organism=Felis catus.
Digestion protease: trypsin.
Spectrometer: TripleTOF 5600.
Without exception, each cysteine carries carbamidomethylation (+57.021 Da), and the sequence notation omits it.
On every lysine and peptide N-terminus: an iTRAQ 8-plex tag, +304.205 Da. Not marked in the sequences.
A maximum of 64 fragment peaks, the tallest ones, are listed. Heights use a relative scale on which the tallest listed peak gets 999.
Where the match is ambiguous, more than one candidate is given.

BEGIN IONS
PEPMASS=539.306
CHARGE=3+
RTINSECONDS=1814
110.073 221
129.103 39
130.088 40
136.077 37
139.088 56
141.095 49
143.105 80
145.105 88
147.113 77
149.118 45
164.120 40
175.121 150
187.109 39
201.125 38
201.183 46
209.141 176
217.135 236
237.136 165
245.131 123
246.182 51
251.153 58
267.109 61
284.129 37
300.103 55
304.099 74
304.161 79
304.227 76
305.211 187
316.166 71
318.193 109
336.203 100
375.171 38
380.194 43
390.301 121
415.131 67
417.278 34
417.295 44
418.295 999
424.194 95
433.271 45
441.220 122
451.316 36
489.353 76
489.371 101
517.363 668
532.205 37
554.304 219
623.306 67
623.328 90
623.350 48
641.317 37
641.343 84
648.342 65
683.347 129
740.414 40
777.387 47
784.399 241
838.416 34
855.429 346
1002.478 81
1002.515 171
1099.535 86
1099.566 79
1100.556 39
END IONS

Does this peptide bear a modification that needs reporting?
No, none.

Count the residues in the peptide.
The peptide is 11 residues long.

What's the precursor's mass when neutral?
1614.896 Da, calculated as (m/z − 1.00728) × 3.

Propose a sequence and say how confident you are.
LVPFATELHER
Chance of being right: 0.99
Alternatives: none found

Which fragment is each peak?
imm H (110.07) | y1 (175.12) | int HE (267.11) | y2 (304.16) | whole tag (305.21) | int PFA (316.17) | int ELH (380.19) | a1 (390.30) | b1 (418.30) | y3-NH3 (424.19) | y3 (441.22) | a2 (489.37) | b2 (517.36) | y4 (554.30) | y5 (683.35) | y6 (784.40) | y7-NH3 (838.42) | y7 (855.43) | y8 (1002.52) | y9 (1099.57)

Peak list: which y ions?
y1, y2, y3, y4, y5, y6, y7, y8 and y9.

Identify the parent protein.
Apolipoprotein A-IV (APOA4, M3W955), residues 80 to 90.